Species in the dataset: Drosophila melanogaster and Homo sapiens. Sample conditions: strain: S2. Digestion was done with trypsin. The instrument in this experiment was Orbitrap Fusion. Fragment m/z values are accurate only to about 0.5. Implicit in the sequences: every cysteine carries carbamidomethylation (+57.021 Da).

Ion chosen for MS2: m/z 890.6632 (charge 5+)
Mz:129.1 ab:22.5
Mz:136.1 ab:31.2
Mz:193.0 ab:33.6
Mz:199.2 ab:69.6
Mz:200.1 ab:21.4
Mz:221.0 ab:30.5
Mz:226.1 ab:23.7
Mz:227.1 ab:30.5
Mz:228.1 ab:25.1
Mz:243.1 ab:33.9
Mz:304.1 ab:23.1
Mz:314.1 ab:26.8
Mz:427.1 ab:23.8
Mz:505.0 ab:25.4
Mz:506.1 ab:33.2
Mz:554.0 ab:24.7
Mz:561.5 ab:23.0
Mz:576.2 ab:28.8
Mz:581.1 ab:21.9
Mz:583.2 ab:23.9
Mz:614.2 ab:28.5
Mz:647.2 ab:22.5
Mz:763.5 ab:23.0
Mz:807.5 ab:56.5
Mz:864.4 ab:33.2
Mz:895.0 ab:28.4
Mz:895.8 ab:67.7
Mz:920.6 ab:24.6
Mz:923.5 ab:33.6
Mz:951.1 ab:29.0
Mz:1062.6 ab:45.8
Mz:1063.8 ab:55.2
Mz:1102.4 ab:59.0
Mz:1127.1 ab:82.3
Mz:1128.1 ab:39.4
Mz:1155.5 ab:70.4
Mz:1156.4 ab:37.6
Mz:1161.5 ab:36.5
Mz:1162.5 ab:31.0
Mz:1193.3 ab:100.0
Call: GYINQALILCDGMLEHLGVVEANLVIHTTLPELNKFEER (0.90)
Modified residues: only the fixed ones
Chemical formula: C198H318N52O60S2
Precursor error: -1.7 ppm
Cleavages seen: 10 of 38
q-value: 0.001
Labelled peaks: immonium Y 136.1, a2 193.0, b2 221.0, y2 304.1, b5 576.2, y9++ 581.1, b6 647.2, y13++ 807.5, y18++ 1062.6, y28+++ 1063.8, y19++ 1127.1, y30+++ 1155.5, y9 1161.5, y9 iso1 1162.5